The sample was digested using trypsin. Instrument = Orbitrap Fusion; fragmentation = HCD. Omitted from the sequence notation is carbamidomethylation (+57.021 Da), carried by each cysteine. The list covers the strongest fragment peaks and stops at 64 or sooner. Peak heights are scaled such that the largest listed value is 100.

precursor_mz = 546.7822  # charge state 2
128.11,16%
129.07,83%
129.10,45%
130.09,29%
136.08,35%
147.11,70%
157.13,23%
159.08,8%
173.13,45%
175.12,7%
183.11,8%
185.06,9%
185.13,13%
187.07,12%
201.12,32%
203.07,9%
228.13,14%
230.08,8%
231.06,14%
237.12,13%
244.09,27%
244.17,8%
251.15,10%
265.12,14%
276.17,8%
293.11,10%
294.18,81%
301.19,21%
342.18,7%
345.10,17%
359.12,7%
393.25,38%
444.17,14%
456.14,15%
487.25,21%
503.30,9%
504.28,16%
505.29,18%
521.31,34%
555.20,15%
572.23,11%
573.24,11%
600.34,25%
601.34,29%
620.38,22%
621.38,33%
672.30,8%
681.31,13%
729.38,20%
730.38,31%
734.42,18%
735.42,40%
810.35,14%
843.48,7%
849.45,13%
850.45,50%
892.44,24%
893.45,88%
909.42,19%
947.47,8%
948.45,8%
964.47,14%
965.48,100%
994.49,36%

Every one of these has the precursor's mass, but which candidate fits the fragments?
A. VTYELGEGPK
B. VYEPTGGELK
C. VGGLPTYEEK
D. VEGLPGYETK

Selected: A, VTYELGEGPK.

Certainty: very strong
Peak labels:
129.10  y1-H2O
130.09  y1-NH3
136.08  immonium Y
147.11  y1
173.13  a2
183.11  b2-H2O
201.12  b2
244.17  y2
301.19  y3
487.25  y5
600.34  y6
729.38  y7
892.44  y8
Likely co-fragmented peptide: GADDNVQVFK (2+), giving b2 129.07, b3 244.09, y2 294.18, b4 359.12, y3 393.25, y4 521.31, b6 572.23, y5 620.38, y6 734.42, y7 849.45, y8 964.47